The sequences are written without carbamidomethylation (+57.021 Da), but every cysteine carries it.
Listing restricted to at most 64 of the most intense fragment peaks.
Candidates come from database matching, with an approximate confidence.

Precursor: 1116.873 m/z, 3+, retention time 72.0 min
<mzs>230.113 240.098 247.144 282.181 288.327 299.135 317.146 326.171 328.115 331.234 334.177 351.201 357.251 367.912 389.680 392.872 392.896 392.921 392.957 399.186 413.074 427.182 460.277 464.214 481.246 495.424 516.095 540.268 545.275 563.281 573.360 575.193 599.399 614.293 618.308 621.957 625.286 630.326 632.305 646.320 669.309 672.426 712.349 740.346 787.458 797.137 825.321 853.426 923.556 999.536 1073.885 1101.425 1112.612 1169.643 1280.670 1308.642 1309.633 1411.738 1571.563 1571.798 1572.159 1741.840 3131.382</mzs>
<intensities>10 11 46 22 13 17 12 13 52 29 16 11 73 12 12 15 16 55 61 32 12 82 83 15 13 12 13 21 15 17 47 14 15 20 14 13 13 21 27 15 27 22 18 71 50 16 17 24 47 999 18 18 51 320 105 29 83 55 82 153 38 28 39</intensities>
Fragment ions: 230.113 -> internal QT, 247.144 -> b2, 299.135 -> internal SQT-H2O, 317.146 -> internal SQT, 326.171 -> internal LPD, 328.115 -> internal PDD, 331.234 -> y3, 334.177 -> b3, 427.182 -> internal PDDV, 460.277 -> y4, 464.214 -> internal FSQT, 540.268 -> internal PDDVI, 545.275 -> b5-H2O, 563.281 -> b5, 573.360 -> y5, 632.305 -> b6-H2O, 669.309 -> internal PDDVIE, 672.426 -> y6, 787.458 -> y7, 999.536 -> y9, 1112.612 -> y10, 1169.643 -> y11, 1280.670 -> y12-NH3, 1411.738 -> y13, 1741.840 -> y16
Likeliest peptide: VFSQTSITEQELDEDNTNQGLPDDVIEALK
Certainty: 90%
Modifications: none; Chemical formula: C142H226N36O57; Calculated monoisotopic mass: 3347.5893 Da; Matched intensity: 65%; Residues the ladder does not order: V1-F2, Q4-T5, S6-E14, D15-T17, N18-Q19, P22-D23, A28-K30

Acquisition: Source species: Schistosoma mansoni. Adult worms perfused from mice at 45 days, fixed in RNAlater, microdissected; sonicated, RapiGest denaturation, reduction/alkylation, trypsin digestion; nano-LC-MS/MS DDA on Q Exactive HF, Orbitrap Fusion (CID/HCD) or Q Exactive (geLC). The sample: material: esophageal fragment; time: adult, 45 days after mouse infection. Digestion: trypsin.